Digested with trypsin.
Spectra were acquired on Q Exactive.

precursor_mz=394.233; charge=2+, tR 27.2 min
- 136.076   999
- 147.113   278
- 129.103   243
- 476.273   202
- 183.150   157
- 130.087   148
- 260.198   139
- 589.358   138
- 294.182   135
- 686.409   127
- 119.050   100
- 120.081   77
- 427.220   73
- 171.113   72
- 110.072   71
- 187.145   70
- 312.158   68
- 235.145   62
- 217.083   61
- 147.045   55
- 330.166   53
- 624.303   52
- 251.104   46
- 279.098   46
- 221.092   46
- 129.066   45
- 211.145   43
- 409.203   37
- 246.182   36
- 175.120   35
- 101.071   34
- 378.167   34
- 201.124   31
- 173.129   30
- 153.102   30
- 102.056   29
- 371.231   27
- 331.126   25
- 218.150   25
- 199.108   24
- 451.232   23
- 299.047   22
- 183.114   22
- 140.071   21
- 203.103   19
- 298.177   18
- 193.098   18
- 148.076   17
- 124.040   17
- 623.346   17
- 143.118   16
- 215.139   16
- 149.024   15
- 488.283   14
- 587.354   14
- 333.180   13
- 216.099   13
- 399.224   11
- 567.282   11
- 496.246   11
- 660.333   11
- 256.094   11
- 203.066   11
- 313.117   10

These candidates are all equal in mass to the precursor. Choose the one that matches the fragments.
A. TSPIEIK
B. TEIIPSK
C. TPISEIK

C fits best. Count the b and y ions that match: 4 for A, 2 for B and 7 for C.

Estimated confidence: very strong, 99%
Explained peaks:
| m/z | ion |
|---|---|
| 102.06 | immonium E |
| 129.10 | y1-H2O |
| 130.09 | y1-NH3 |
| 147.11 | y1 |
| 171.11 | a2 |
| 199.11 | b2 |
| 260.20 | y2 |
| 294.18 | b3-H2O |
| 298.18 | internal-PIS |
| 312.16 | internal-ISE-H2O |
| 330.17 | internal-ISE |
| 371.23 | y3-H2O |
| 399.22 | b4 |
| 427.22 | internal-PISE |
| 476.27 | y4 |
| 589.36 | y5 |
| 623.35 | b6-H2O |
| 686.41 | y6 |